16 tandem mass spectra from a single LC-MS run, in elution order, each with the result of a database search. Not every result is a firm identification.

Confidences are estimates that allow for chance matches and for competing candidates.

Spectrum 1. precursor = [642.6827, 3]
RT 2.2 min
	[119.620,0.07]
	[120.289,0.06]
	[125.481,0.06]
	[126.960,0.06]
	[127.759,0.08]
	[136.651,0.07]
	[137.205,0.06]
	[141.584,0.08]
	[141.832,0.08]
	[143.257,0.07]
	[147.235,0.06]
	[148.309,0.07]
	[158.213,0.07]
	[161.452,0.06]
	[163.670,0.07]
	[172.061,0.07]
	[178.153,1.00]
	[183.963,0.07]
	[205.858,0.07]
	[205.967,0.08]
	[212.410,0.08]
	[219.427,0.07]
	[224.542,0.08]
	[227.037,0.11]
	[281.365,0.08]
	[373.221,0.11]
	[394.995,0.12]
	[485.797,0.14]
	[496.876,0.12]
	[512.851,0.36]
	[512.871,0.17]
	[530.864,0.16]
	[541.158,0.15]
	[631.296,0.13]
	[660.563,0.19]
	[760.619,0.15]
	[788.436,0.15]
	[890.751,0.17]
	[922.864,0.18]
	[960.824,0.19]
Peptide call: no peptide assigned

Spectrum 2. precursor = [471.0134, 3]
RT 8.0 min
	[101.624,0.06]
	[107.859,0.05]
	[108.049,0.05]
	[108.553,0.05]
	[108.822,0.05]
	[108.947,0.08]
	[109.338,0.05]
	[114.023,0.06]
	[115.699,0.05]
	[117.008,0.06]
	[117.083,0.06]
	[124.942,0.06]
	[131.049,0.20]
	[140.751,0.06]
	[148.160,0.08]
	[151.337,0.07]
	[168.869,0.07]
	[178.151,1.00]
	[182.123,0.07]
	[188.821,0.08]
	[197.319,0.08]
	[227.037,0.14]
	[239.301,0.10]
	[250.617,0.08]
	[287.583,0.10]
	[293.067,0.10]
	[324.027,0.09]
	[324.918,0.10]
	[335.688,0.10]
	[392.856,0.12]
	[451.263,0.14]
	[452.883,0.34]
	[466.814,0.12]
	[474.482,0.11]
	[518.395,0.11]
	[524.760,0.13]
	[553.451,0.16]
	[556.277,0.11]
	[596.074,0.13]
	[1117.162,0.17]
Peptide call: no peptide assigned

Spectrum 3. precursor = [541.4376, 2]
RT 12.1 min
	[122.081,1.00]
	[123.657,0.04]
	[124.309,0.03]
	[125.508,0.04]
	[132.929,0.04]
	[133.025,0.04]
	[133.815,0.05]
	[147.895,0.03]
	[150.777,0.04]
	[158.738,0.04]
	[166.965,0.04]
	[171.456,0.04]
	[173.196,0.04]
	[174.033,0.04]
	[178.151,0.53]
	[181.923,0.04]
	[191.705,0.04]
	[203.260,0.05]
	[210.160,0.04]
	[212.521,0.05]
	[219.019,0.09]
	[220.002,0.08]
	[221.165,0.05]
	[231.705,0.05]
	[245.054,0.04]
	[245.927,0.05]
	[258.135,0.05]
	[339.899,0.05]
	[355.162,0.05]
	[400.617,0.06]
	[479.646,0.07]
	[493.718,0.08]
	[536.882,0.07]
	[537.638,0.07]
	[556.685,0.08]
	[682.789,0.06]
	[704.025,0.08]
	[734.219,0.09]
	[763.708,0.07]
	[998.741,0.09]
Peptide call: no reliable match

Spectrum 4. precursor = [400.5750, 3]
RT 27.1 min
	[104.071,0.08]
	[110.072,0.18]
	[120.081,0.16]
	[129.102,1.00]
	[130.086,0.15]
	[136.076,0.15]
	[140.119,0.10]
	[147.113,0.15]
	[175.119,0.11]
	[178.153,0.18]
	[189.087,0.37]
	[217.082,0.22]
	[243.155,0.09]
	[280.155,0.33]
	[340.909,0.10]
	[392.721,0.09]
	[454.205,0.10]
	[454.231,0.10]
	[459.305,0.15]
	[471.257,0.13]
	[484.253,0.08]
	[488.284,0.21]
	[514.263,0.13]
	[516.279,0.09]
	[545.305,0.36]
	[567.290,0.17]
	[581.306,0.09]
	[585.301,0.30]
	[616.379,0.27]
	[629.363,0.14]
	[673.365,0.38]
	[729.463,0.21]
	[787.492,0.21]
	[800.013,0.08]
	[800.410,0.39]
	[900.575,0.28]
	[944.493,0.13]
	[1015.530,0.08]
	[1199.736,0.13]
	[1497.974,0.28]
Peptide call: KVQDIKNNLK
Match probability: 90%
Other contenders: n/a
Fragment matches: 147.113 [y(1)], 488.284 [y(4)], 616.379 [y(5)], 729.463 [y(6)], 471.257 [b(4)], 129.102 [y(1)-18], 130.086 [y(1)-17], 454.231 [b(4)-17]

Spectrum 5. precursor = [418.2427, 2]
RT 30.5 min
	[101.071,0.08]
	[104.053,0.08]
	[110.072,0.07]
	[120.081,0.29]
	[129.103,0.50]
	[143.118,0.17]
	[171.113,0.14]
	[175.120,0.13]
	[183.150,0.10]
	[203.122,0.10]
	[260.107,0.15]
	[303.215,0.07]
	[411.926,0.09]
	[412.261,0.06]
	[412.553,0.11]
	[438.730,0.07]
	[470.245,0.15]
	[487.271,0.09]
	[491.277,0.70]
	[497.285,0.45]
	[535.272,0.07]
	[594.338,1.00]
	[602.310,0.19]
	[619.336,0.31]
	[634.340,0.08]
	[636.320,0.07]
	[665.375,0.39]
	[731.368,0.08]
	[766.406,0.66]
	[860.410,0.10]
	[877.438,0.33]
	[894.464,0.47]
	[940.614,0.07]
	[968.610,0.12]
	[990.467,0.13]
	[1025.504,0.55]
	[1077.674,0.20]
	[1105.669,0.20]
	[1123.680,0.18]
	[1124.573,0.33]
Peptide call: AVAPPAGPR
Match probability: 90%
Other contenders: n/a
Fragment matches: 175.120 [y(1)], 497.285 [y(5)], 594.338 [y(6)], 665.375 [y(7)], 171.113 [b(2)], 143.118 [a(2)]
Probable second peptide in the scan: KVMQFQGMKR [z=3] - 303.215 [y(2)], 487.271 [b(4)], 491.277 [y(4)], 619.336 [y(5)], 634.340 [b(5)], 766.406 [y(6)], 894.464 [y(7)], 1025.504 [y(8)], 1124.573 [y(9)]

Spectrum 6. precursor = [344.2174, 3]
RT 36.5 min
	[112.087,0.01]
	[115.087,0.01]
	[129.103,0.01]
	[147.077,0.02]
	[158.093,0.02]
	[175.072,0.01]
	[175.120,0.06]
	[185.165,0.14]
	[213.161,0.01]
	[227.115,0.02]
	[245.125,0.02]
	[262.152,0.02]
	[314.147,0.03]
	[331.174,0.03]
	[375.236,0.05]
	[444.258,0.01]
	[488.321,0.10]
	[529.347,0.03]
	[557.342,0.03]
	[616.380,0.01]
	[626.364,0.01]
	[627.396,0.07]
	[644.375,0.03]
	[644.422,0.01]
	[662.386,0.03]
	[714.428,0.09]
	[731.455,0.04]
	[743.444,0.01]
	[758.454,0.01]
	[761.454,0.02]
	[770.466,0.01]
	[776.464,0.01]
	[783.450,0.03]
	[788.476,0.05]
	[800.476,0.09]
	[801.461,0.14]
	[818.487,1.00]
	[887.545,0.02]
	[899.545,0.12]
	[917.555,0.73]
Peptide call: LVSSRILSR
Match probability: 99%
Other contenders: n/a
Fragment matches: 175.120 [y(1)], 262.152 [y(2)], 375.236 [y(3)], 488.321 [y(4)], 644.422 [y(5)], 731.455 [y(6)], 818.487 [y(7)], 917.555 [y(8)], 213.161 [b(2)], 158.093 [y(1)-17], 245.125 [y(2)-17], 627.396 [y(5)-17], 714.428 [y(6)-17], 800.476 [y(7)-18], 801.461 [y(7)-17], 899.545 [y(8)-18], 185.165 [a(2)], 147.077 [internal-SS-28], 175.072 [internal-SS], 331.174 [internal-SSR], 444.258 [internal-SSRI], 112.087 [imm R-17]

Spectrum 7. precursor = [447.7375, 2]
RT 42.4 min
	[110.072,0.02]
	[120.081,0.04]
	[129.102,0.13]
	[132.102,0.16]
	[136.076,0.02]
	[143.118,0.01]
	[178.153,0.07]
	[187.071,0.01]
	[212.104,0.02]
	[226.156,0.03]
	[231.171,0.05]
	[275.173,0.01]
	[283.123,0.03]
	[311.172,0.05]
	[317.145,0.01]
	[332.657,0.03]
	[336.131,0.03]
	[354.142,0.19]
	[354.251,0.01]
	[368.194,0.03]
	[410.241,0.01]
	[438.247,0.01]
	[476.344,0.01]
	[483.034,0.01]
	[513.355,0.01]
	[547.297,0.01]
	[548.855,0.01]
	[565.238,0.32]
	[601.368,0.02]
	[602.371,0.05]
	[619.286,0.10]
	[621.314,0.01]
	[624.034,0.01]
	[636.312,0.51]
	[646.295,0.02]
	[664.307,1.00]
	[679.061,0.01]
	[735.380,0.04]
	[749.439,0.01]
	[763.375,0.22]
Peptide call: SEHPNVVL
Match probability: 80%
Other contenders: something else 20%
Fragment matches: 132.102 [y(1)], 231.171 [y(2)], 354.142 [b(3)], 565.238 [b(5)], 283.123 [b(5)^2], 664.307 [b(6)], 332.657 [b(6)^2], 763.375 [b(7)], 336.131 [b(3)-18], 646.295 [b(6)-18], 636.312 [a(6)], 735.380 [a(7)], 212.104 [internal-PN], 311.172 [internal-PNV], 410.241 [internal-PNVV], 110.072 [imm H]

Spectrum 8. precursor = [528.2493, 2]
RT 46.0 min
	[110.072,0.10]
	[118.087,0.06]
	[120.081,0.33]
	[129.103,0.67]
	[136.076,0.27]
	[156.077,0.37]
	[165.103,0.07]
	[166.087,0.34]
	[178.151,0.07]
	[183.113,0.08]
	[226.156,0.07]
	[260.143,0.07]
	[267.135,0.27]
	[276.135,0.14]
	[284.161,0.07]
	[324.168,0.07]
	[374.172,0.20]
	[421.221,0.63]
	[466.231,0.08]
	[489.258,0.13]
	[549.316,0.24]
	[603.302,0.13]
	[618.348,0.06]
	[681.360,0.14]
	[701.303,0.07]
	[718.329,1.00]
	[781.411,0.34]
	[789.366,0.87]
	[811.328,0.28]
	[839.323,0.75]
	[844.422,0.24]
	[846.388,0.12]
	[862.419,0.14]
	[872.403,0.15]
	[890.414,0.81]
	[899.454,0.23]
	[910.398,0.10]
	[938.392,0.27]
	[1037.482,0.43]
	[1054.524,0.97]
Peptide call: RNFANDATF
Match probability: 95%
Other contenders: n/a
Fragment matches: 166.087 [y(1)], 267.135 [y(2)], 489.258 [b(4)], 603.302 [b(5)], 718.329 [b(6)], 789.366 [b(7)], 890.414 [b(8)], 701.303 [b(6)-17], 872.403 [b(8)-18], 862.419 [a(8)], 120.081 [imm F]

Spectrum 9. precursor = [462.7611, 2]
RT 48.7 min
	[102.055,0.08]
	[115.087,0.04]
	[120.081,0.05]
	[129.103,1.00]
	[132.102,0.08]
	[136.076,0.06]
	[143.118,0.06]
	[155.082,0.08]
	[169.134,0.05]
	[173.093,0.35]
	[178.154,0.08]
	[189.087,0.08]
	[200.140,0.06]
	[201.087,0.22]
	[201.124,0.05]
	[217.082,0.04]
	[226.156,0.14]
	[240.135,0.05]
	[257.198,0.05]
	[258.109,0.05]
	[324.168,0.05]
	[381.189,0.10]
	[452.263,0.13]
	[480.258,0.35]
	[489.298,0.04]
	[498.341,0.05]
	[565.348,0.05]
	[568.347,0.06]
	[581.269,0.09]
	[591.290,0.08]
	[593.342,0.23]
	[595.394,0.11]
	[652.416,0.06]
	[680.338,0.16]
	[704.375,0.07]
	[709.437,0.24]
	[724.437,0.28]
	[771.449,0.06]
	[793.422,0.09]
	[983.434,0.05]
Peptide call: AEGVSHVII
Match probability: 90%
Other contenders: n/a
Fragment matches: 132.102 [y(1)], 568.347 [y(5)], 724.437 [y(7)], 201.087 [b(2)], 258.109 [b(3)], 581.269 [b(6)], 680.338 [b(7)], 793.422 [b(8)], 173.093 [a(2)], 324.168 [internal-VSH], 381.189 [internal-GVSH], 102.055 [imm E]
Probable second peptide in the scan: SEGGPPLRI [z=2] - 217.082 [b(2)], 498.341 [y(4)], 595.394 [y(5)], 652.416 [y(6)], 709.437 [y(7)]

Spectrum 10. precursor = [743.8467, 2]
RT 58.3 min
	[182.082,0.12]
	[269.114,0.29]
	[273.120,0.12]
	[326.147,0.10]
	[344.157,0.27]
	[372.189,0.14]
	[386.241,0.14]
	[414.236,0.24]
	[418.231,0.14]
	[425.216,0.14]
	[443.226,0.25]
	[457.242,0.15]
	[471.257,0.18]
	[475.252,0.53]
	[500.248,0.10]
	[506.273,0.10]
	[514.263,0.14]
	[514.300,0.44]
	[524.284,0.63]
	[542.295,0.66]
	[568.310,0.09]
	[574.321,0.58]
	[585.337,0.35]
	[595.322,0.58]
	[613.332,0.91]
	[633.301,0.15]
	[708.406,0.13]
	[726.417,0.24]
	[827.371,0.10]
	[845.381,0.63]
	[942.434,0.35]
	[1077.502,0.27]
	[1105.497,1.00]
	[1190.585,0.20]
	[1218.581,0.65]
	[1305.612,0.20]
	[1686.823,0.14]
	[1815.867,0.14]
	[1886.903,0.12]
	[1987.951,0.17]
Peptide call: YRSPEPDPYLSY
Match probability: 98%
Other contenders: n/a
Fragment matches: 182.082 [y(1)], 269.114 [y(2)], 633.301 [b(5)], 845.381 [b(7)], 942.434 [b(8)], 1105.497 [b(9)], 1218.581 [b(10)], 1305.612 [b(11)], 827.371 [b(7)-18], 1077.502 [a(9)], 1190.585 [a(10)]
Probable second peptide in the scan: GIVGSGAAL [z=1] - 414.236 [b(5)], 418.231 [y(5)], 471.257 [b(6)], 475.252 [y(6)], 542.295 [b(7)], 574.321 [y(7)], 613.332 [b(8)]

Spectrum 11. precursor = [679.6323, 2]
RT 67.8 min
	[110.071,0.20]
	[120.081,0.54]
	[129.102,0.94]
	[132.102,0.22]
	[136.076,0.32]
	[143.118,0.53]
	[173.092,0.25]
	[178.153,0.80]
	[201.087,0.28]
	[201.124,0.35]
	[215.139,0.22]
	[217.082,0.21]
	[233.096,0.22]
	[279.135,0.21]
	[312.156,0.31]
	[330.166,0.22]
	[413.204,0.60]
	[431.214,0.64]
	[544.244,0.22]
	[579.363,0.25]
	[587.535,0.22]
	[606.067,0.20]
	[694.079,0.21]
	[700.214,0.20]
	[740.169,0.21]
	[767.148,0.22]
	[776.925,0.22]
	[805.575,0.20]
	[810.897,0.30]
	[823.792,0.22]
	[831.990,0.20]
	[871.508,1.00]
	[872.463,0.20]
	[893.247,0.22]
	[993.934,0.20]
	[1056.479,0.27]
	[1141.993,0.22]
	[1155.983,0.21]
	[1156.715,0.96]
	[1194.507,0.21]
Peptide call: no confident match

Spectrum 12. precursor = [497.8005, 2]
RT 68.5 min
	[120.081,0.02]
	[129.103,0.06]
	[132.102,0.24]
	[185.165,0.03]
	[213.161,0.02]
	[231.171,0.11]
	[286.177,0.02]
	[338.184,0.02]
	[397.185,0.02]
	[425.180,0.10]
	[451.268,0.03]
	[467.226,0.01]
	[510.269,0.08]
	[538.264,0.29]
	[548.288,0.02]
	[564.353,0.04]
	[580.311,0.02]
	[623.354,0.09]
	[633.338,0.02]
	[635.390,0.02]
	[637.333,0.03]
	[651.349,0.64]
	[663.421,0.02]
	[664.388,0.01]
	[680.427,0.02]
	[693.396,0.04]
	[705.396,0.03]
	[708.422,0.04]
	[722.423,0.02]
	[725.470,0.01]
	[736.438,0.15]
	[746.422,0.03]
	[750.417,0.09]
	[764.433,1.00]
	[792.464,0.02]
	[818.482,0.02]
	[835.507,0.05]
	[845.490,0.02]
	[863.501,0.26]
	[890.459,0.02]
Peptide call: AESHIILVL
Match probability: 85%
Other contenders: LTHDAILVI 10%
The fragments do not clearly separate these candidates.
Fragment matches for the first candidate: 132.102 [y(1)], 231.171 [y(2)], 425.180 [b(4)], 538.264 [b(5)], 651.349 [b(6)], 764.433 [b(7)], 863.501 [b(8)], 213.161 [y(2)-18], 633.338 [b(6)-18], 746.422 [b(7)-18], 845.490 [b(8)-18], 397.185 [a(4)], 510.269 [a(5)], 623.354 [a(6)], 736.438 [a(7)], 835.507 [a(8)], 338.184 [internal-SHI], 451.268 [internal-SHII], 467.226 [internal-ESHI]

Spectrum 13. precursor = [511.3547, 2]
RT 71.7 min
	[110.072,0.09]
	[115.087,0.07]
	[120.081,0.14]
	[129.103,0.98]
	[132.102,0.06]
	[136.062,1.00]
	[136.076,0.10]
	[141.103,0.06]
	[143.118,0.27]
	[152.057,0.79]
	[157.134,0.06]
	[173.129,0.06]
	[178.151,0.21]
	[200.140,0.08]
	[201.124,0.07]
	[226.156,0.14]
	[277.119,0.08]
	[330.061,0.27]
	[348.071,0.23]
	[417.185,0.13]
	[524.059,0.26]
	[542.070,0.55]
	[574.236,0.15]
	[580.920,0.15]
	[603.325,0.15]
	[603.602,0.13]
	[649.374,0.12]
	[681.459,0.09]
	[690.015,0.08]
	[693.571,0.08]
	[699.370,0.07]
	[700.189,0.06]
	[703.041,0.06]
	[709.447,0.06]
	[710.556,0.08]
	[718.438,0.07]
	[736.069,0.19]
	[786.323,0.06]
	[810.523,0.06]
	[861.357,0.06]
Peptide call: no reliable match

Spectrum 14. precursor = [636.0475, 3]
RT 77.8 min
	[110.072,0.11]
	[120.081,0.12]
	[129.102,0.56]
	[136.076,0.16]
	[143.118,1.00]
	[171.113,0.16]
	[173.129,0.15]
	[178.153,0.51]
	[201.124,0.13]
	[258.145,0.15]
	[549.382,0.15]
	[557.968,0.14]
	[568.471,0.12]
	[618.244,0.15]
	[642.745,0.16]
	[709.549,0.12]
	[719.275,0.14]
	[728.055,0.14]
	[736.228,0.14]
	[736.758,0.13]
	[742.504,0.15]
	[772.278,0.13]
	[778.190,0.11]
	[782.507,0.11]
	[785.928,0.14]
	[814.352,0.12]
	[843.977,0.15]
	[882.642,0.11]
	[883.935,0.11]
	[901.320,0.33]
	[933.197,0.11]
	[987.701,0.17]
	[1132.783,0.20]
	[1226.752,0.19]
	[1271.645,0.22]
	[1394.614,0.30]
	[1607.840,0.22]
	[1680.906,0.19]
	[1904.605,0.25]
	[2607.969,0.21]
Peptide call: no peptide assigned

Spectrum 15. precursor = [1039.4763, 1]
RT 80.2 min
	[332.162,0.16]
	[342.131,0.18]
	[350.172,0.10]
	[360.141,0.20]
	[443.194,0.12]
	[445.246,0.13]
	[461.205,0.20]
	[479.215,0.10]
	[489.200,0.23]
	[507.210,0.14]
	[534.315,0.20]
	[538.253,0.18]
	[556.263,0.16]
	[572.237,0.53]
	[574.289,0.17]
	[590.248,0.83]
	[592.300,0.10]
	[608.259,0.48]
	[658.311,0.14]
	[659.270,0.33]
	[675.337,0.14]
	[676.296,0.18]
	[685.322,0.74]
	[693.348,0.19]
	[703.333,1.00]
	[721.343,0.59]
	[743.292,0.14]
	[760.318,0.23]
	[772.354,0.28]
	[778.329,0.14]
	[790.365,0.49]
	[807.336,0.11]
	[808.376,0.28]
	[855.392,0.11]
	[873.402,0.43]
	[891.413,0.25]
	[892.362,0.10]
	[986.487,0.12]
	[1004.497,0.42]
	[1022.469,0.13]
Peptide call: FLDGNEMTL
Match probability: 80%
Other contenders: something else 20%
Fragment matches: 676.296 [b(6)], 807.336 [b(7)], 590.248 [y(5)-17], 659.270 [b(6)-17], 1022.469 [precursor-17]

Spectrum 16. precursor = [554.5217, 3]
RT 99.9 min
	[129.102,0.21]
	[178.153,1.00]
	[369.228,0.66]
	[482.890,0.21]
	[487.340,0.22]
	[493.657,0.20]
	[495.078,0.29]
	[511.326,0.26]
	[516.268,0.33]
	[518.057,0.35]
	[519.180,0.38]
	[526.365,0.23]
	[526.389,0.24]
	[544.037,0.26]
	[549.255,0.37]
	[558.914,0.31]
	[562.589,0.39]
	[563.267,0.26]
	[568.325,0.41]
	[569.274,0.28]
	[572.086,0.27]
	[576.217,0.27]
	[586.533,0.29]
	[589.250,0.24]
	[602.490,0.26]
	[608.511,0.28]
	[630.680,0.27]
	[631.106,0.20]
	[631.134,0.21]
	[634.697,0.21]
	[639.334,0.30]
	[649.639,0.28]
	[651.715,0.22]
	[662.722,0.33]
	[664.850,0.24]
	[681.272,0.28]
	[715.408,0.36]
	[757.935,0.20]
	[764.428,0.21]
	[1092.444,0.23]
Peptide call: unknown

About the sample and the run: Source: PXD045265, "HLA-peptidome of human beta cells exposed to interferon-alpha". Sample origin: Homo sapiens. Sample details: strain: ECN90 beta-cell line; material: pancreatic beta cells; treatment: interferon-alpha; fraction: odd HPLC fractions pool. Undigested sample; no protease applied. These spectra were measured on Q Exactive HF.